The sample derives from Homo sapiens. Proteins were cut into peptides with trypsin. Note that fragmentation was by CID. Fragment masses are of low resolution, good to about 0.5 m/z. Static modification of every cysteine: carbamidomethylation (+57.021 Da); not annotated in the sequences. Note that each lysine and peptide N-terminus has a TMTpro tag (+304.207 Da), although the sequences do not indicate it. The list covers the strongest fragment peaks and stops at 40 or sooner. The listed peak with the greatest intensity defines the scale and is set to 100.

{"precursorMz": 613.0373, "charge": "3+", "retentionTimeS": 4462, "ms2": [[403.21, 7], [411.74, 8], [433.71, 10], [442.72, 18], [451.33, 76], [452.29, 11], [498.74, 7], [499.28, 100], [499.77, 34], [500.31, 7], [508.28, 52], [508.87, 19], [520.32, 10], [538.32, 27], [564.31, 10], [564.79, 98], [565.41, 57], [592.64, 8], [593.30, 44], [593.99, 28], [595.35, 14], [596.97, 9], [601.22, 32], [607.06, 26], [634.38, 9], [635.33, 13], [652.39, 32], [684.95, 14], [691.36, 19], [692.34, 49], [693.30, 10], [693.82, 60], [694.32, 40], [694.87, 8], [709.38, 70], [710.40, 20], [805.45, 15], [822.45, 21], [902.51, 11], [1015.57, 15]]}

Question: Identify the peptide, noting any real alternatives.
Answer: LGPAGTTILGNSK (confident)

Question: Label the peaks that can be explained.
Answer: {"411.74": "y5^2", "442.72": "b7-H2O^2", "451.33": "y1", "452.29": "y1 isotope", "499.28": "b8-H2O^2", "508.28": "b8^2", "520.32": "y2-H2O", "538.32": "y2", "564.79": "b9^2", "593.30": "b10^2", "607.06": "p-H2O^3", "634.38": "y3-H2O", "635.33": "y3-NH3", "652.39": "y3", "684.95": "b12-H2O^2", "691.36": "y4-H2O", "692.34": "y4-NH3", "693.30": "y4-NH3 isotope", "693.82": "b12^2", "709.38": "y4", "805.45": "y5-NH3", "822.45": "y5", "902.51": "b7", "1015.57": "b8"}